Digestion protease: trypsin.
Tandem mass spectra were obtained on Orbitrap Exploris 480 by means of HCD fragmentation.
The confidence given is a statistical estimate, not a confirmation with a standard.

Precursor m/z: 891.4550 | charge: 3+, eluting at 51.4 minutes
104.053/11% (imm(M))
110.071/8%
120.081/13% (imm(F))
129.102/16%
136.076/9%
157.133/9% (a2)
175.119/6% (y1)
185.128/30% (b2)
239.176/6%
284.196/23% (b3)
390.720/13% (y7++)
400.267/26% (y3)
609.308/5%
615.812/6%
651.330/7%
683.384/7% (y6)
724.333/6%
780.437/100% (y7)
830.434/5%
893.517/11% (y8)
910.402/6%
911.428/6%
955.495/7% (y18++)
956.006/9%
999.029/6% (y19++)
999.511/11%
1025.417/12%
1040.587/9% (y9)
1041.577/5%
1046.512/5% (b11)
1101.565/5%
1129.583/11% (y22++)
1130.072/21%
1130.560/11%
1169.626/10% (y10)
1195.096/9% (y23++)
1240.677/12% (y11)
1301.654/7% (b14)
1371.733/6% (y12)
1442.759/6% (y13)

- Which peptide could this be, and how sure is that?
  - LAVMGGFSPADLAAMAEFIPPADPKR (confidence 99%)

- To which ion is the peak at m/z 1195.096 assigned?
  Ion: y23++. m/z: 1195.096. Corresponds to the last 23 residues (MGGFSPADLAAMAEFIPPADPKR), charge 2+.

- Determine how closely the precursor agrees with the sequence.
  Expected m/z 891.4573; deviation -2.6 ppm.